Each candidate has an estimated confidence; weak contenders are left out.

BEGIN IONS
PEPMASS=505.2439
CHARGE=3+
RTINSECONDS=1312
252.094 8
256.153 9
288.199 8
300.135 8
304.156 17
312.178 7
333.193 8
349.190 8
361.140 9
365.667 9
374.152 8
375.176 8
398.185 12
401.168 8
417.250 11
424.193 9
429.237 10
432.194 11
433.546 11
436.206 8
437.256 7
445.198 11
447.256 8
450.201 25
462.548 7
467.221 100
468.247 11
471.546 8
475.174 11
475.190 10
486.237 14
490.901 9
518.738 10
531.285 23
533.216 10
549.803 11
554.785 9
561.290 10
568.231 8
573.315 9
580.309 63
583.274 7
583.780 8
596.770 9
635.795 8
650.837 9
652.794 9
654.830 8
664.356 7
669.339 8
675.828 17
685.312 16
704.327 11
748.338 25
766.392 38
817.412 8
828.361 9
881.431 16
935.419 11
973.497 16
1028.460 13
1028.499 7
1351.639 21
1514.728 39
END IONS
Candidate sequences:
1. YK[Carbamidomethyl]HFDWLYER: likely, 65%
2. [Carbamidomethyl]-YKHFDWLYER: long shot, 20%
From protein: Sorting nexin-9 (Snx9, Q91VH2); Protein's organism: Mus musculus; Precursor neutral mass: 1512.710 Da
Fragment ions (top candidate): 304.16: y2, 349.19: b2, 365.67: b5-H2O^2+, 450.20: y3-NH3, 467.22: y3, 486.24: b3, 580.31: y4, 583.27: y8^2+, 583.78: y8^2+ isotope, 675.83: y9^2+, 748.34: b5, 766.39: y5, 881.43: y6, 1028.50: y7

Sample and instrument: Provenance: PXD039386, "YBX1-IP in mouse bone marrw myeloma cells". Species: Mus musculus. Proteins interacting with YBX1 were immunoprecipitated from total lysate of mouse bone marrow myeloma cells using a YBX1 antibody and identified by mass spectrometry. Cell lysis, YBX1 immunoprecipitation, SDS-PAGE, in-gel reduction (DTT), alkylation (iodoacetamide) and trypsin digestion, peptide extraction with acetonitrile/formic acid; LC-MS/MS on Q Exactive HF. Sample details: material: bone marrow myeloma cells; treatment: immunoprecipitation with anti-YBX1 antibody; extract: YBX1 immunoprecipitate, in-gel trypsin digest. Peptides were produced with trypsin as the protease. Instrument: Q Exactive HF (fragmentation by CID).